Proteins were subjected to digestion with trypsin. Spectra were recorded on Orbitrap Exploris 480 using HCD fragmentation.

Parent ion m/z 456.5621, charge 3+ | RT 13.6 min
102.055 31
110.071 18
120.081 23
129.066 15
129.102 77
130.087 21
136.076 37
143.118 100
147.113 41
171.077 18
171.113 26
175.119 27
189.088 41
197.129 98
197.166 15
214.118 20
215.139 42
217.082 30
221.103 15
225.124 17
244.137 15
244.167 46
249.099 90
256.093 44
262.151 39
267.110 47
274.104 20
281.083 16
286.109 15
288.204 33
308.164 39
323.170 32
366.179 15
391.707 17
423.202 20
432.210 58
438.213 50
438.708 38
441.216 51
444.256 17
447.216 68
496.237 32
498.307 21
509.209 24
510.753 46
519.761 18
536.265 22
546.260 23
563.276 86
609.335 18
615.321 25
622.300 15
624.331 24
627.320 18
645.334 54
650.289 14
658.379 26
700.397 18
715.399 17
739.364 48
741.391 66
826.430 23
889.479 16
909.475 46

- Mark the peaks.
  a1 = 102.055, y1-H2O = 129.102, y1-NH3 = 130.087, Y immonium = 136.076, y1 = 147.113, a2 = 215.139, b2-H2O = 225.124, internal-SEG-H2O = 256.093, internal-SEG = 274.104, y4 = 496.237, y9-H2O^2+ = 510.753, y9^2+ = 519.761, y10^2+ = 563.276, y5 = 624.331, y6 = 739.364, y8 = 909.475

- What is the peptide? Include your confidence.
  ELSEGIDKGYEK
Confidence: very strong, 99%

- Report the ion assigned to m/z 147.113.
  m/z 147.113, ion y1, the last residue (K), charge 1+.